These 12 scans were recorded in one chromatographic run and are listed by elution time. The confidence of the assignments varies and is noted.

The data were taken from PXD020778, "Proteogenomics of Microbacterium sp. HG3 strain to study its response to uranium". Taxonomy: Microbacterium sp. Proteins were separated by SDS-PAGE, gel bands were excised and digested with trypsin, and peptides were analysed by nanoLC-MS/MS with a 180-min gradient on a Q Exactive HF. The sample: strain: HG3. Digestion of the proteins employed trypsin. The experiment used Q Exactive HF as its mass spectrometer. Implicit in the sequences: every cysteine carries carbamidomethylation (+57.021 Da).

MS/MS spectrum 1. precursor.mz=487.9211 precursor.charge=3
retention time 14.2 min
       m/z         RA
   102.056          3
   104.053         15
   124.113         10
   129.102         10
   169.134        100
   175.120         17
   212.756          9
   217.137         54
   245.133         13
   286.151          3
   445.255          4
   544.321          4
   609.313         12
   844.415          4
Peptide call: LMTSAREEVAAQR
Match probability: 0.90
Observed mass: 1460.741 Da
Marked peaks: 175.120 y1, 445.255 y4, 544.321 y5, 609.313 y11++, 245.133 b2, 286.151 y2-NH3, 217.137 a2, 102.056 Imm-E, 104.053 Imm-M

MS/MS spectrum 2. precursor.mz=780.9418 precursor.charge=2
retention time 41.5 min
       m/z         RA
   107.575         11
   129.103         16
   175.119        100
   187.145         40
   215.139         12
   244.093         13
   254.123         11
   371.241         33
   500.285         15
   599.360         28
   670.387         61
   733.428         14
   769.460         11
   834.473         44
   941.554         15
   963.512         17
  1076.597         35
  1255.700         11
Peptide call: TINRLETITSGSIR
Match probability: 0.99
Observed mass: 1559.869 Da
Marked peaks: 175.119 y1, 733.428 y7, 834.473 y8, 963.512 y9, 1076.597 y10, 215.139 b2, 941.554 b8, 187.145 a2, 500.285 internal-RLET

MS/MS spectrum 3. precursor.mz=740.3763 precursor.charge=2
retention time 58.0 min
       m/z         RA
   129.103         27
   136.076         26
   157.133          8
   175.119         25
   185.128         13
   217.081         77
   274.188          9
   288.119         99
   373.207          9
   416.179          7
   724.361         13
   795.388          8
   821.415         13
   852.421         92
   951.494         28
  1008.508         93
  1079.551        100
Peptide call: TDAIAGVGAYASEVR
Match probability: 0.99
Observed mass: 1478.738 Da
Marked peaks: 175.119 y1, 274.188 y2, 724.361 y6, 795.388 y7, 852.421 y8, 951.494 y9, 1008.508 y10, 1079.551 y11, 217.081 b2, 288.119 b3, 157.133 internal-AI-CO, 185.128 internal-AI, 136.076 Imm-Y

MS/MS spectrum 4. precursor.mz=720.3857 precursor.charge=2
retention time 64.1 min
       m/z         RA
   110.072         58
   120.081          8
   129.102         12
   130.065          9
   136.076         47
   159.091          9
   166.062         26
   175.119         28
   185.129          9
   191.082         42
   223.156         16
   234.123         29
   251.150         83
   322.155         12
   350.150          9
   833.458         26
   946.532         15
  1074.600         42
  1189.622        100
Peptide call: LHDGALVESVLMR
Match probability: 0.90
Observed mass: 1438.757 Da
Marked peaks: 175.119 y1, 833.458 y7, 946.532 y8, 1074.600 y10, 1189.622 y11, 251.150 b2, 223.156 a2, 185.129 internal-AL, 110.072 Imm-H

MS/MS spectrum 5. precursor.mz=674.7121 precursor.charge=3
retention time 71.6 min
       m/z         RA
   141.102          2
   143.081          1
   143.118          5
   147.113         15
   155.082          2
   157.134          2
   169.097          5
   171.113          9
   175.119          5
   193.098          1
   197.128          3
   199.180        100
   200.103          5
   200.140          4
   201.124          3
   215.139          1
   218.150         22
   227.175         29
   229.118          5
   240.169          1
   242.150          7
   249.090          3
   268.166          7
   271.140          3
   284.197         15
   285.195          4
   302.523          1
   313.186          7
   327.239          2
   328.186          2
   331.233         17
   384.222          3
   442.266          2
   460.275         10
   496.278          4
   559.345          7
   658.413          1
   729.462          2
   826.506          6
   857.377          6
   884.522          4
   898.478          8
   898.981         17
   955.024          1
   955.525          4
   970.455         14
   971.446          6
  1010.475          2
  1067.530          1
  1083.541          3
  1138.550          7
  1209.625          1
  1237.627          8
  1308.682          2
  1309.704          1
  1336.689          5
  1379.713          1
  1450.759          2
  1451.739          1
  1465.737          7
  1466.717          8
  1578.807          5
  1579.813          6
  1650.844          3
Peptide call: ILGAAAEEGRDLPAVVELAK
Match probability: 0.99
Observed mass: 2021.114 Da
Marked peaks: 147.113 y1, 218.150 y2, 331.233 y3, 460.275 y4, 559.345 y5, 658.413 y6, 826.506 y8, 898.478 y18++, 955.024 y19++, 227.175 b2, 284.197 b3, 1083.541 b11, 200.140 y2-H2O, 201.124 y2-NH3, 442.266 y4-H2O, 199.180 a2, 141.102 internal-PA-CO, 143.081 internal-AA, 143.118 internal-LG-CO, 169.097 internal-PA, 171.113 internal-LG, 200.103 internal-GAA, 229.118 internal-DL, 242.150 internal-LGA, 268.166 internal-PAV, 271.140 internal-GAAA, 313.186 internal-LGAA, 328.186 internal-VVE, 496.278 internal-PAVVE

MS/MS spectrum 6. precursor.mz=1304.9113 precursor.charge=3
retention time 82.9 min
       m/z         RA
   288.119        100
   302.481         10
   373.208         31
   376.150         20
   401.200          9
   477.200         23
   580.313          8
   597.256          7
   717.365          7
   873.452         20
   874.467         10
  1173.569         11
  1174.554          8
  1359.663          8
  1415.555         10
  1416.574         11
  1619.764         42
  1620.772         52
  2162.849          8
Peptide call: TEGLPDYTPPSDADSM[Oxidation]GGGESNVPYWGQDGVHEIYR
Match probability: 0.60
Observed mass: 3911.712 Da
Marked peaks: 580.313 y4, 717.365 y5, 873.452 y7, 1173.569 y10, 1359.663 y11, 1619.764 y13, 288.119 b3, 401.200 b4, 373.208 a4, 376.150 internal-PDY, 477.200 internal-PDYT, 1620.772 y13 13C

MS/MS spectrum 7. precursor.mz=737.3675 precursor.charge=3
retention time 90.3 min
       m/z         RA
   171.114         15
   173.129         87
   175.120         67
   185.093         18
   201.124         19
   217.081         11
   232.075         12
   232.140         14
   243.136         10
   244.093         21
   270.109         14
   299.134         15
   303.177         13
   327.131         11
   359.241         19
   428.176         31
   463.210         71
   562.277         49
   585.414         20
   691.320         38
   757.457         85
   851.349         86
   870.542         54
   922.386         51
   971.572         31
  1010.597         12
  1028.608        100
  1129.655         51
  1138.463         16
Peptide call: KLGLGLLETFSEACEVCAGR
Match probability: 0.90
Observed mass: 2209.081 Da
Marked peaks: 175.120 y1, 232.140 y2, 303.177 y3, 463.210 y4, 562.277 y5, 691.320 y6, 851.349 y7, 922.386 y8, 1138.463 y10
Likely also present: GDATTGTLGDILALR, charge 2, m/z 737.40; its peaks: 244.093 b3, 359.241 y3, 757.457 y7, 870.542 y8, 1028.608 y10, 1129.655 y11

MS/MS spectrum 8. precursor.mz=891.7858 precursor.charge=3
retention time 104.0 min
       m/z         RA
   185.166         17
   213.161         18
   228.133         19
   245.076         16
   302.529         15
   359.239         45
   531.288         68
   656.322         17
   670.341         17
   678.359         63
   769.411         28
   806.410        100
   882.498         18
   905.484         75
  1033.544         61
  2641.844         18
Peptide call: IAEDLQVITQEGDEVQVQFGDLAR
Match probability: 0.90
Observed mass: 2672.336 Da
Marked peaks: 359.239 y3, 531.288 y5, 678.359 y6, 806.410 y7, 905.484 y8, 1033.544 y9, 670.341 b6, 769.411 b7, 882.498 b8, 185.166 internal-VI-CO, 213.161 internal-VI, 228.133 internal-QV, 245.076 internal-ED

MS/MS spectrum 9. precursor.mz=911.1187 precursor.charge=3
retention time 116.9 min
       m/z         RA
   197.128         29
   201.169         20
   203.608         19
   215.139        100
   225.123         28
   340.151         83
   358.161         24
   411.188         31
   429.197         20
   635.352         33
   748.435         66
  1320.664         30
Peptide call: ELDALFDELDLHGDATIDLPYVTR
Match probability: 0.60
Observed mass: 2730.334 Da
Marked peaks: 635.352 y5, 748.435 y6, 1320.664 y12, 358.161 b3, 429.197 b4, 225.123 b2-H2O, 340.151 b3-H2O, 411.188 b4-H2O, 215.139 a2

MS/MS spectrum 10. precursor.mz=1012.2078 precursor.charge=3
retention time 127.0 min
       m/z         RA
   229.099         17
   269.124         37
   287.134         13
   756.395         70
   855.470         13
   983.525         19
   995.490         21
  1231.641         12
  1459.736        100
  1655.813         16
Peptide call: AQSIPMVVALIAGQPVPMFTGAVPEQQVR
Match probability: 0.60
Observed mass: 3033.602 Da
Marked peaks: 756.395 y6, 855.470 y7, 983.525 y9, 1231.641 y11, 1459.736 y13, 287.134 b3, 269.124 b3-H2O, 229.099 internal-PM

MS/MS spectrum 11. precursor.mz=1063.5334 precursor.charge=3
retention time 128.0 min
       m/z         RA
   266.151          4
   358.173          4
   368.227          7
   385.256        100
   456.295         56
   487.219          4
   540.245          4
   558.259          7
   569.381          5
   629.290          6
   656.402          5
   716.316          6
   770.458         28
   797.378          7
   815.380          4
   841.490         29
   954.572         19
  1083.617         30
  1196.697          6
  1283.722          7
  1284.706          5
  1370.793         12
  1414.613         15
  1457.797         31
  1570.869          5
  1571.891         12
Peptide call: AAGGTAEASVGDATDASWISSSIELANSLAPLR
Match probability: 0.99
Observed mass: 3187.578 Da
Marked peaks: 385.256 y3, 456.295 y4, 569.381 y5, 656.402 y6, 770.458 y7, 841.490 y8, 954.572 y9, 1083.617 y10, 1196.697 y11, 1283.722 y12, 1457.797 y14, 1570.869 y15, 358.173 b5, 558.259 b7, 629.290 b8, 716.316 b9, 815.380 b10, 368.227 y3-NH3, 540.245 b7-H2O, 797.378 b10-H2O, 1414.613 b17-H2O

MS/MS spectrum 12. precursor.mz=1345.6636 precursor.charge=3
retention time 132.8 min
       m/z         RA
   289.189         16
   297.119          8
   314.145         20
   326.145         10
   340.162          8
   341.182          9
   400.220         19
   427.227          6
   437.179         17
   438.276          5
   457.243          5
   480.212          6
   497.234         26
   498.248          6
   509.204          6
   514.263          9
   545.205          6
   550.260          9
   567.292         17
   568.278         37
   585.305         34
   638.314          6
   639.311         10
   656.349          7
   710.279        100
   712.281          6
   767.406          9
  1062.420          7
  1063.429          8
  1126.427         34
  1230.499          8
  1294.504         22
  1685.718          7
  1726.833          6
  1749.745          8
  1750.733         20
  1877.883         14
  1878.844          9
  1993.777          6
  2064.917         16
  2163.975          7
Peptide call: SALQNAASIAALFLTTEAVVADKPEKTPAPM[Oxidation]GDPSGGMDF
Match probability: 0.55
Observed mass: 4033.969 Da
Marked peaks: 710.279 y7, 1126.427 y11, 1294.504 y13, 1749.745 y17, 400.220 b4, 514.263 b5, 585.305 b6, 656.349 b7, 1062.420 y11-CH4SO, 497.234 b5-NH3, 567.292 b6-H2O, 568.278 b6-NH3, 638.314 b7-H2O, 639.311 b7-NH3, 314.145 internal-QNA, 341.182 internal-DKP, 427.227 internal-ALQN, 545.205 internal-PSGGMD, 1063.429 y11-CH4SO 13C